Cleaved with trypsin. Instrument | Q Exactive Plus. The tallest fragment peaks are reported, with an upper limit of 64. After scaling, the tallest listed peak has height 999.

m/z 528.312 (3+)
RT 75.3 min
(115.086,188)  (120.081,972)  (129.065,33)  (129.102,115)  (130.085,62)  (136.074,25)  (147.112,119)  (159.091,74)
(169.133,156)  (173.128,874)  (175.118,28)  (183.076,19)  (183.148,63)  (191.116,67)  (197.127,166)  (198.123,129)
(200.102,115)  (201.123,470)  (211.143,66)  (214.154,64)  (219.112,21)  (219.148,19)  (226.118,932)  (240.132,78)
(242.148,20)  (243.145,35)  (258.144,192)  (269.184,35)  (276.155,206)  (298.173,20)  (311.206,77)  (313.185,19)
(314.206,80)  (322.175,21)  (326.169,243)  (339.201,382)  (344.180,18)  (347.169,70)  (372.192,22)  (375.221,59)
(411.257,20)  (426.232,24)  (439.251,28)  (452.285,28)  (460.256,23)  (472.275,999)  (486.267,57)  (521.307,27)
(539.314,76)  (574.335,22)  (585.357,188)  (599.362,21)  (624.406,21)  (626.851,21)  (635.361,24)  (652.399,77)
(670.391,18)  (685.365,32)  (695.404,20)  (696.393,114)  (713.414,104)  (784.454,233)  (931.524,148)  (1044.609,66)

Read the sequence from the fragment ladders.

The precursor, m/z 528.312 with charge state 3+, has neutral mass 1581.914 Da.

y ladder, starting at 19.018 for water plus a proton, read from the C-terminus:
y1 147.112: +128.094 = K
y2 276.155: +129.043 = E
y3 375.221: +99.066 = V
y4 472.275: +97.054 = P
y5 585.357: +113.082 = L/I
y6 713.414: +128.057 = Q
y7 784.454: +71.040 = A
y8 931.524: +147.070 = F
y9 1044.609: +113.085 = L/I
Spacing between the final y ion and MH+: 538.31 = a stretch of undetermined residues

Reading the b ions from the N-terminus, with a proton (1.007) as the start:
b2 201.123: +200.116 = maybe L/I + S, or T + V; order not shown
b3 314.206: +113.083 = L/I
b4 411.257: +97.051 = P
b5 539.314: +128.057 = Q
b6 652.399: +113.085 = L/I

From these steps alone: {200.116}LPQLFAQLPVEK. Leu and Ile weigh the same, so both are written L.

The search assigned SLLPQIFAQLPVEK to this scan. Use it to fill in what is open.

Gap 200.116 -> SL (200.116)
Calculated mass 1581.913 Da; observed 1581.914 Da.

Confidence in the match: very high
Peak identities: 120.081 F immonium | 129.102 y1-18 | 130.085 y1-17 | 147.112 y1 | 169.133 int PV-28 | 173.128 a2 | 183.148 int LP-28 | 191.116 int FA-28 | 197.127 int PV | 198.123 int PQ-28 | 200.102 int AQ | 201.123 b2 | 211.143 int LP | 214.154 int QI-28 | 219.112 int FA | 226.118 int PQ | 242.148 int QI | 258.144 y2-18 | 276.155 y2 | 313.185 int AQL | 314.206 b3 | 326.169 int PVE | 339.201 int LPQ | 347.169 int FAQ | 375.221 y3 | 411.257 b4 | 439.251 int LPVE | 452.285 int LLPQ | 460.256 int QIFA | 472.275 y4 | 486.267 int PQIF | 521.307 b5-18 | 539.314 b5 | 585.357 y5 | 624.406 a6 | 626.851 y11-17^2+ | 635.361 y11^2+ | 652.399 b6 | 685.365 int PQIFAQ | 695.404 y6-18 | 696.393 y6-17 | 713.414 y6 | 784.454 y7 | 931.524 y8 | 1044.609 y9